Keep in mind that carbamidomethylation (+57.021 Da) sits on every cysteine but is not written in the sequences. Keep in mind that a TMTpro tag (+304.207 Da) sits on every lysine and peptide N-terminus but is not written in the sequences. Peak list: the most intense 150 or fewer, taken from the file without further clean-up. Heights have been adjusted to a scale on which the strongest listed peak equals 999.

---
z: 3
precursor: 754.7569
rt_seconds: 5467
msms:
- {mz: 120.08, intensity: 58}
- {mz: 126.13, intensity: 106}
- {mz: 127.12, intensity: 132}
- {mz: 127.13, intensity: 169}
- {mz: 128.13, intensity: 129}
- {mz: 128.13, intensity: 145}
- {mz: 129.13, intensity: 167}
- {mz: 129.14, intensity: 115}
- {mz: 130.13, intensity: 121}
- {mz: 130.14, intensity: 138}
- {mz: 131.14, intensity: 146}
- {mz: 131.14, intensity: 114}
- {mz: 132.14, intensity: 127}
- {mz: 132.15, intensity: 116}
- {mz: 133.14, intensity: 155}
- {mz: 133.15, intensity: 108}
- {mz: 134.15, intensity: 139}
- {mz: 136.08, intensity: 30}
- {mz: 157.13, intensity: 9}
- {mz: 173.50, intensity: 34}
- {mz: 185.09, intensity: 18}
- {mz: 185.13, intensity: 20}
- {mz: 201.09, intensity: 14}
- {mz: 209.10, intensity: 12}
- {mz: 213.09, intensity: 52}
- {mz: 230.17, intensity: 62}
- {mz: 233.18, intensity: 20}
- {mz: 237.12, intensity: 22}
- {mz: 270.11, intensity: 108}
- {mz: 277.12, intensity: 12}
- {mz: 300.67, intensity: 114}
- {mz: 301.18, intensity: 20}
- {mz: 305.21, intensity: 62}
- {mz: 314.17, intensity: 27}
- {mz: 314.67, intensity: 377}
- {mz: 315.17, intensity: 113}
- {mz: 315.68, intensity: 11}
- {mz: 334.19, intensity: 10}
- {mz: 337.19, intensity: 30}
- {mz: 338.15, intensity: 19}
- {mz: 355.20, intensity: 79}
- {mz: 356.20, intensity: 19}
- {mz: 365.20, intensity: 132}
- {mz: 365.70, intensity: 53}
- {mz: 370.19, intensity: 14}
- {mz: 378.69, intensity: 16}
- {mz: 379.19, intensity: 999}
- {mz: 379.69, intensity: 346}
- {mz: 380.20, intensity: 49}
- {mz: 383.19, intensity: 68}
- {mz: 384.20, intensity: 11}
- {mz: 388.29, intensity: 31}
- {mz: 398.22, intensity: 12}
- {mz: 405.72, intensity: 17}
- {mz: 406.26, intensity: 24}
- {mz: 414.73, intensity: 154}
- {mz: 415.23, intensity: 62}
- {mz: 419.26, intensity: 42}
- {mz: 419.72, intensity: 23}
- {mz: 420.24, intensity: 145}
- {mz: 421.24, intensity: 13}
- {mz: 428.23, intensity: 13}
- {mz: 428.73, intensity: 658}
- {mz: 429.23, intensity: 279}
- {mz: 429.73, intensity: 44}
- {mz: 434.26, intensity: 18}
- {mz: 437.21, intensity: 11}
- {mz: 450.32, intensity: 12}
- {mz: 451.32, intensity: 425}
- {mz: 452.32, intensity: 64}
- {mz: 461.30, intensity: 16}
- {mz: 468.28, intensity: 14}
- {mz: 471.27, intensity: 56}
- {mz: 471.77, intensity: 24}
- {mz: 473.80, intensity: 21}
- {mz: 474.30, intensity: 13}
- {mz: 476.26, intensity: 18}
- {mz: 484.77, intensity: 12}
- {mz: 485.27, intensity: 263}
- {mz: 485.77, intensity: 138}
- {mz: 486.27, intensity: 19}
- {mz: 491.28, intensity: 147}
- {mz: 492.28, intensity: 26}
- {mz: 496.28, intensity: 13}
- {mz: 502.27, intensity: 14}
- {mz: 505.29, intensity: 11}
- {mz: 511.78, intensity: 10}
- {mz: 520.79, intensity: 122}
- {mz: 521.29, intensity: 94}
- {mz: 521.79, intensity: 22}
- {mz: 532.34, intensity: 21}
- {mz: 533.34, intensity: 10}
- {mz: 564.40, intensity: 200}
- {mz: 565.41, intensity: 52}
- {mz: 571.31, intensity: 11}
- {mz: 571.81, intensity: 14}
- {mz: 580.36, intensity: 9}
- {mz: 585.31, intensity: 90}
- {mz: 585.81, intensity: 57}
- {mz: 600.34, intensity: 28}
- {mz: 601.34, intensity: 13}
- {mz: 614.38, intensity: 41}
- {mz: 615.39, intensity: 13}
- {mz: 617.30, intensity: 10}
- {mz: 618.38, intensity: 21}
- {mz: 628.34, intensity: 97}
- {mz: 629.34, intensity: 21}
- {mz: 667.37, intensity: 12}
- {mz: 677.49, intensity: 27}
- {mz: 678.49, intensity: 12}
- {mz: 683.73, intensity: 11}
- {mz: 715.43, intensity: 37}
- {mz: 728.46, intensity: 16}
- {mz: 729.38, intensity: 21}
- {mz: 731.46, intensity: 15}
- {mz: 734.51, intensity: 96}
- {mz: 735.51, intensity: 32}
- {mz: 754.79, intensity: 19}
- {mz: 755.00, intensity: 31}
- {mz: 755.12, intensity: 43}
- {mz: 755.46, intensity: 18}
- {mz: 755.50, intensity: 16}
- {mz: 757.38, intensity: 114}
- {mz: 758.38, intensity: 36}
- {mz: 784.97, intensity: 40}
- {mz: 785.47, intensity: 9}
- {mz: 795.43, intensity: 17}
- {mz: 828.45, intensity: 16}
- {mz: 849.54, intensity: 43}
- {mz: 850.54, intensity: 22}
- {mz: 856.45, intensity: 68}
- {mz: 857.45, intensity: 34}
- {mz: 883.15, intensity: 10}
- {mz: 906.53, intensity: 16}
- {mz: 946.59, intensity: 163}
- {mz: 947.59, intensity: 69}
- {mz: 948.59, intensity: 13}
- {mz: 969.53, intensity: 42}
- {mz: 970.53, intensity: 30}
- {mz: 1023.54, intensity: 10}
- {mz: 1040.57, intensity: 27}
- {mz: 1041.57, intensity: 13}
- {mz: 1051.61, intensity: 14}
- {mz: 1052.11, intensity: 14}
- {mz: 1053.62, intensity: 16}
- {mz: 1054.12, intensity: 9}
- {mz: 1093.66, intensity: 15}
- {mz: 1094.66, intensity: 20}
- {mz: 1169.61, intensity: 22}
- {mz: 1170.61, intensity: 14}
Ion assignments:
mz,ion
120.08,immonium F
126.13,tag reporter
127.12,tag reporter
127.13,tag reporter
128.13,tag reporter
128.13,tag reporter
129.13,tag reporter
129.14,tag reporter
130.13,tag reporter
130.14,tag reporter
131.14,tag reporter
131.14,tag reporter
132.14,tag reporter
132.15,tag reporter
133.14,tag reporter
133.15,tag reporter
134.15,tag reporter
157.13,internal LA-CO
185.09,internal PD-CO
185.13,internal LA
201.09,internal AE
209.10,internal AH
213.09,internal PD
270.11,internal PDG
277.12,internal EF
305.21,cleaved tag
314.17,internal LAE
314.67,b3^2+
315.17,b3^2+ isotope
315.68,b3^2+ 2nd isotope
338.15,internal AHE
370.19,b4-H2O^2+
379.19,b4^2+
379.69,b4^2+ isotope
380.20,b4^2+ 2nd isotope
383.19,internal PDGL
384.20,internal PDGL isotope
419.72,b5-H2O^2+
420.24,b1
421.24,b1 isotope
428.73,b5^2+
429.23,b5^2+ isotope
429.73,b5^2+ 2nd isotope
437.21,internal AHEV
451.32,y1
452.32,y1 isotope
473.80,y6^2+
474.30,y6^2+ isotope
476.26,b6-H2O^2+
485.27,b6^2+
485.77,b6^2+ isotope
486.27,b6^2+ 2nd isotope
491.28,b2
492.28,b2 isotope
496.28,internal PDGLI
511.78,b7-H2O^2+
520.79,b7^2+
521.29,b7^2+ isotope
521.79,b7^2+ 2nd isotope
564.40,y2
565.41,y2 isotope
585.31,b8^2+
585.81,b8^2+ isotope
600.34,a3
601.34,a3 isotope
628.34,b3
629.34,b3 isotope
677.49,y3
678.49,y3 isotope
729.38,a4
734.51,y4
735.51,y4 isotope
757.38,b4
758.38,b4 isotope
828.45,a5
849.54,y5
850.54,y5 isotope
856.45,b5
857.45,b5 isotope
946.59,y6
947.59,y6 isotope
948.59,y6 2nd isotope
969.53,b6
970.53,b6 isotope
1040.57,b7
1041.57,b7 isotope
1093.66,y7
1094.66,y7 isotope
1169.61,b8
1170.61,b8 isotope
Matches:
- DAHEVLAEFPDGLIK	99%
Backbone bonds with an ion: 14 of 14; Protein: TIAM Rac1 associated GEF 2 (Tiam2, D3ZMS5); Residues: 1568-1582; Protein's organism: Rattus norvegicus; Order not fixed by the main ion series: none

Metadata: Source species: Rattus norvegicus. Sample conditions: material: whole brain. The digestion used trypsin. Precursors were fragmented using HCD; instrument: Orbitrap Fusion.